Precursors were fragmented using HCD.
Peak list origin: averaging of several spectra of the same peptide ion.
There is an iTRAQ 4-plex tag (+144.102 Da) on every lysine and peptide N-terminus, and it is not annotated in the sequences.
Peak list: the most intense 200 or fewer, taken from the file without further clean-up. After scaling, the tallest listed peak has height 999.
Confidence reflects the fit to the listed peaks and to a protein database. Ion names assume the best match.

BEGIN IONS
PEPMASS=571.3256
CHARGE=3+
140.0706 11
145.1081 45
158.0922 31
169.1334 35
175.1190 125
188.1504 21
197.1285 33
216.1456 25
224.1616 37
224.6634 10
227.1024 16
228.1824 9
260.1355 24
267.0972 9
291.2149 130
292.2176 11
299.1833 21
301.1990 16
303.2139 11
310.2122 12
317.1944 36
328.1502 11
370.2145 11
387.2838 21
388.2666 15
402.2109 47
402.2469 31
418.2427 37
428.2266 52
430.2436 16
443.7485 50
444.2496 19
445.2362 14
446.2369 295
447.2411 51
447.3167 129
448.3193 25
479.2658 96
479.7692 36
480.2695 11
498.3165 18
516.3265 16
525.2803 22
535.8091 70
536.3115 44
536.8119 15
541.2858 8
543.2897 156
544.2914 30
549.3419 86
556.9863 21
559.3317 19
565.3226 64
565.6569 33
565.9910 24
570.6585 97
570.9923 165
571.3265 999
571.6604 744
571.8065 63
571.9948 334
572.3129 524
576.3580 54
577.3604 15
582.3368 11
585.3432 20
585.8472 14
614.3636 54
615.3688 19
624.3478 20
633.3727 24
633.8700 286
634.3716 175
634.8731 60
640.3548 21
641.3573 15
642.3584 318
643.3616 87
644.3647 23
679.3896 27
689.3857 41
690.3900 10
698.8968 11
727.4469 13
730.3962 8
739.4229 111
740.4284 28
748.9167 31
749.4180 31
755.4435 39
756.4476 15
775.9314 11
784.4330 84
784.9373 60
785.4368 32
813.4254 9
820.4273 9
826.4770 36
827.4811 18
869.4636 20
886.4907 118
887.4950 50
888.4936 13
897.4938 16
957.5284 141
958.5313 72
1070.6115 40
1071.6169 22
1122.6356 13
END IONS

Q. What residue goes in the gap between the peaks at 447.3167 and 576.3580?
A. That is a gap of 129.0413, so it matches glutamate (E) (residue mass 129.0426).

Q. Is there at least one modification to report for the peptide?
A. No modification to report.

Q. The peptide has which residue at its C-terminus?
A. R, arginine.

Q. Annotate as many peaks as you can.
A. y1+ 175.1190, y2+ 447.3167, y2++ 224.1616, y3+ 576.3580, y4+ 739.4229, y4++ 370.2145, y5+ 886.4907, y5++ 443.7485, y6+ 957.5284, y6++ 479.2658, y7+ 1070.6115, y7++ 535.8091, y8++ 585.3432, y9++ 633.8700, y11++ 748.9167, b1+ 216.1456, b2+ 317.1944, b3+ 446.2369, b4+ 543.2897, b5+ 642.3584, b6+ 755.4435, b7+ 826.4770, y1-NH3+ 158.0922, y3-NH3+ 559.3317, y5-NH3+ 869.4636, y10-H2O++ 689.3857, b2-H2O+ 299.1833, b3-H2O+ 428.2266, b4-H2O+ 525.2803, b5-H2O+ 624.3478, a1+ 188.1504, a3+ 418.2427, a5+ 614.3636, a6+ 727.4469, precursor-H2O+++ 565.3226, precursor+++ 571.3265, internal-PV-CO 169.1334, internal-PV 197.1285, internal-EP 227.1024, internal-PVI 310.2122, internal-TEP 328.1502, internal-EK 402.2469, cleaved tag 145.1081, y2++ iso1 224.6634, y5++ iso1 444.2496, b3+ iso1 447.2411, y2+ iso1 448.3193, y6++ iso1 479.7692, y6++ iso2 480.2695, y7++ iso1 536.3115, y7++ iso2 536.8119, b4+ iso1 544.2914, precursor-H2O+++ iso1 565.6569, precursor-H2O+++ iso2 565.9910, precursor+++ iso1 571.6604, precursor+++ iso2 571.9948, y3+ iso1 577.3604, y8++ iso1 585.8472, a5+ iso1 615.3688, y9++ iso1 634.3716, y9++ iso2 634.8731, b5+ iso1 643.3616, b5+ iso2 644.3647, y4+ iso1 740.4284, y11++ iso1 749.4180, b6+ iso1 756.4476, b7+ iso1 827.4811, y5+ iso1 887.4950, y5+ iso2 888.4936, y6+ iso1 958.5313, y7+ iso1 1071.6169

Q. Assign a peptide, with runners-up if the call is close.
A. ATEPVIAFYEKR
Probability: 0.99